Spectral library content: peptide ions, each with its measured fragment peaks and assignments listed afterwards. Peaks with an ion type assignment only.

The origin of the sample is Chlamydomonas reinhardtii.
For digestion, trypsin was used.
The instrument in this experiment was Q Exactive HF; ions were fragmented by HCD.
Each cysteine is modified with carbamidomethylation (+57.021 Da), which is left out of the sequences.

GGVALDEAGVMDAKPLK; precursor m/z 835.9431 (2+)
(129.102, 88) <y1-H2O>
(130.086, 17) <y1-NH3>
(147.113, 30) <y1>
(186.124, 15) <a3>
(214.119, 100) <b3>
(228.135, 15) <int. GVA>
(257.161, 17) <a4>
(260.197, 12) <y2>
(285.156, 30) <b4>
(316.114, 10) <int. DEA>
(357.248, 52) <y3>
(373.135, 12) <int. DEAG>
(485.343, 13) <y4>
(556.383, 21) <y5>
(802.444, 22) <y7>
(958.547, 10) <y9>
(1029.574, 9) <y10>
Reliability: near certain

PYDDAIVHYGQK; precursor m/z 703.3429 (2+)
(101.072, 16) <imm. Q>
(110.072, 72) <imm. H>
(129.102, 31) <y1-H2O>
(130.087, 27) <y1-NH3>
(136.076, 100) <imm. Y>
(147.113, 25) <y1>
(233.128, 92) <a2>
(258.142, 15) <y2-NH3>
(261.123, 24) <b2>
(300.156, 19) <int. DAI>
(302.098, 16) <int. DDA>
(332.194, 26) <y3>
(376.148, 26) <b3>
(491.179, 18) <b4>
(495.258, 28) <y4>
(632.318, 19) <y5>
(731.376, 19) <y6>
Reliability: near certain

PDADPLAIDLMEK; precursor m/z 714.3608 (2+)
(102.056, 14) <imm. E>
(104.053, 15) <imm. M>
(129.103, 30) <y1-H2O>
(130.086, 20) <y1-NH3>
(147.113, 20) <y1>
(185.092, 51) <a2>
(213.087, 100) <b2>
(258.145, 24) <y2-H2O>
(276.155, 17) <y2>
(282.182, 42) <int. PLA>
(284.125, 32) <b3>
(300.157, 15) <int. AID>
(326.170, 14) <int. DPL>
(342.204, 12) <int. IDL>
(399.152, 41) <b4>
(510.293, 26) <int. PLAID>
(520.282, 13) <y4>
(635.304, 14) <y5>
Reliability: near certain